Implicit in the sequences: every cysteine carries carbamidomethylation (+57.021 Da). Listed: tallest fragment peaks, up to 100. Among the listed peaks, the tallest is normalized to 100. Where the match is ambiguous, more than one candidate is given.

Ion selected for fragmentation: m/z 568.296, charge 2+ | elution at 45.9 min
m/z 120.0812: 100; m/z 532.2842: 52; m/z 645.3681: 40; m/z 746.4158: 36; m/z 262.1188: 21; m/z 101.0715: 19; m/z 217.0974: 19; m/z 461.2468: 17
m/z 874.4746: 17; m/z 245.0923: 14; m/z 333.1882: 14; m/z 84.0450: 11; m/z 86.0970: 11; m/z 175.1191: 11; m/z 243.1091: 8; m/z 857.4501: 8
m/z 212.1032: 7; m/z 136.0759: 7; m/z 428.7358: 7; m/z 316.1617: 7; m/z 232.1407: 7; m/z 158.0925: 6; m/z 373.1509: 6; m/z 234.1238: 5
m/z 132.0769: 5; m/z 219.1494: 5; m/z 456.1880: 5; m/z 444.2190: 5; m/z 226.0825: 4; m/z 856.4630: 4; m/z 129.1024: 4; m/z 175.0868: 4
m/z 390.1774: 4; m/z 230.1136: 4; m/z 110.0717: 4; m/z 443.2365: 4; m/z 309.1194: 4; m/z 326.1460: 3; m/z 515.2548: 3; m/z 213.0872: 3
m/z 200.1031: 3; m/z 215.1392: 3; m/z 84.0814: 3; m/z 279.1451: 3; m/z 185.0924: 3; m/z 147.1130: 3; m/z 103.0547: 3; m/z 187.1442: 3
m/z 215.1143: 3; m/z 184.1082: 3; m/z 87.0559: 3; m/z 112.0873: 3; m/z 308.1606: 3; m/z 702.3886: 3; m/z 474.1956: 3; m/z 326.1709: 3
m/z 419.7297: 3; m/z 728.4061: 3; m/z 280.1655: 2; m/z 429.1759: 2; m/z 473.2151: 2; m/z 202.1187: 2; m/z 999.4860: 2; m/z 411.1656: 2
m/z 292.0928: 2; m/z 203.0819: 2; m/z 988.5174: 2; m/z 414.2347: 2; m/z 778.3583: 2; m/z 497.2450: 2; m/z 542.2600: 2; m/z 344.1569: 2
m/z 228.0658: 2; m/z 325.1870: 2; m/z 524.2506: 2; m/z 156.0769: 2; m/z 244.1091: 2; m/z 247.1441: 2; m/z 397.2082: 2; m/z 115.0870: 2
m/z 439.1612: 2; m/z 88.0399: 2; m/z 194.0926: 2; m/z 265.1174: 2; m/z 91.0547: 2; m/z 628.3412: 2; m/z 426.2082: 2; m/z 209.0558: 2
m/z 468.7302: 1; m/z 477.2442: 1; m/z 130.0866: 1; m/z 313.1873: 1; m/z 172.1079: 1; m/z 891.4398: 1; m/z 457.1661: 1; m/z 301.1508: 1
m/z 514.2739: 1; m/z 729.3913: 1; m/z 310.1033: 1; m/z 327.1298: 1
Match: FNQTLAQTGR
Probability correct: 0.99
Formula: C48H78N16O16
Monoisotopic mass: 1134.5782 Da
Intensity explained: 77%
Bond coverage: 9 of 9
Measured neutral mass: 1134.577 Da
Ion assignments:
ion	m/z
Q-NH3 immonium	84.0450
L/I immonium	86.0970
N immonium	87.0559
Q immonium	101.0715
R-NH3 immonium	112.0873
F immonium	120.0812
y1-NH3	158.0925
int. AQ-CO	172.1079
y1	175.1191
int. TL-CO	187.1442
int. AQ	200.1031
int. QT-CO	202.1187
int. QT-H2O	212.1032
y2-NH3	215.1143
int. TL	215.1392
int. QT	230.1136
y2	232.1407
a2	234.1238
int. NQ	243.1091
b2-H2O	244.1091
b2-NH3	245.0923
b2	262.1188
int. AQT	301.1508
int. LAQ	313.1873
y3-NH3	316.1617
int. NQT-H2O	326.1460
y3	333.1882
int. NQT	344.1569
b3-NH3	373.1509
b3	390.1774
int. QTLA	414.2347
y8-H2O++	428.7358
y4-H2O	443.2365
y4-NH3	444.2190
y4	461.2468
b4-H2O	473.2151
b4-NH3	474.1956
y5-H2O	514.2739
y5-NH3	515.2548
y5	532.2842
y6-NH3	628.3412
y6	645.3681
y7-H2O	728.4061
y7-NH3	729.3913
y7	746.4158
y8-H2O	856.4630
y8-NH3	857.4501
y8	874.4746
y9	988.5174

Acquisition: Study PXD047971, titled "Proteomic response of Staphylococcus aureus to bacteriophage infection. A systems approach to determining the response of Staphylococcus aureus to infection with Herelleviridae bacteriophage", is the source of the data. Sample organism: Staphylococcus aureus. Sample details: strain: SA191REV (sequence type 239); material: cells; medium: LB. Digestion of the proteins employed trypsin. Spectra were acquired on Q Exactive HF.